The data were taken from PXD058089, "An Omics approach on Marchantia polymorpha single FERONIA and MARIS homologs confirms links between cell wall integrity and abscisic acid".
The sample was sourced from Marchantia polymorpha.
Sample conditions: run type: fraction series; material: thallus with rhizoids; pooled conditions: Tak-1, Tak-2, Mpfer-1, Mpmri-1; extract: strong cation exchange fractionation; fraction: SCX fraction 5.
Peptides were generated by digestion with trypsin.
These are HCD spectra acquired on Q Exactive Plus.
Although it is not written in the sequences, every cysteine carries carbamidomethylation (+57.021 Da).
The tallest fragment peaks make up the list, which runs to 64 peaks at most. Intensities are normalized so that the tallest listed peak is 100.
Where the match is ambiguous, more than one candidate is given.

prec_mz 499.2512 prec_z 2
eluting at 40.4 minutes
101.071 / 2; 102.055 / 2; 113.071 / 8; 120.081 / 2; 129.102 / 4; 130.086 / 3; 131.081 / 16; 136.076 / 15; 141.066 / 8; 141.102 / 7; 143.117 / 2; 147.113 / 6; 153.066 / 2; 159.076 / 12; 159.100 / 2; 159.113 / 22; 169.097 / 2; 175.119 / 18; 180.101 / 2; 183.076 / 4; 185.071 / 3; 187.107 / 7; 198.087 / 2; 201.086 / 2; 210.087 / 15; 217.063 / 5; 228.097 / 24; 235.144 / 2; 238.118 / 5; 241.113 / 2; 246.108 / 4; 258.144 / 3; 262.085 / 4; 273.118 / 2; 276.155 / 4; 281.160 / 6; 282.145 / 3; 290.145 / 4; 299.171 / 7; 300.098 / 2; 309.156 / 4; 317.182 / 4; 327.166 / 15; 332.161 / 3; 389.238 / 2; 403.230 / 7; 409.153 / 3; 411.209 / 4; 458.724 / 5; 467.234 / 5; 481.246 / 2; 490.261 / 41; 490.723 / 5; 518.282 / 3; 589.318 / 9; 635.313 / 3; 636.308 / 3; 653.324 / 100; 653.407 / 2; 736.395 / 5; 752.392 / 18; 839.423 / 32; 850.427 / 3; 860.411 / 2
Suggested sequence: GTSVYSLDR, probability 99%
Bonds covered: 7 of 8
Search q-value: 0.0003
Neutral mass: 996.488 Da
Fragment annotation: {"131.081": "a2+", "136.076": "immonium Y", "141.066": "b2-H2O+", "159.076": "b2+", "159.113": "internal SV-CO", "169.097": "internal SV-H2O", "175.119": "y1+", "187.107": "internal SV", "228.097": "b3-H2O+", "246.108": "b3+", "273.118": "y2-NH3+", "290.145": "y2+", "327.166": "y5++", "403.230": "y3+", "411.209": "y7-H2O++", "490.261": "y4+", "635.313": "y5-H2O+", "653.324": "y5+", "752.392": "y6+", "839.423": "y7+"}
Probable co-eluting peptide: M[Oxidation]NFAEIEK, charge 2, m/z 499.24; its peaks: y1+ 147.113, b2+ 262.085, y2+ 276.155, y3+ 389.238, b3+ 409.153, y4+ 518.282, y5+ 589.318, y7+ 850.427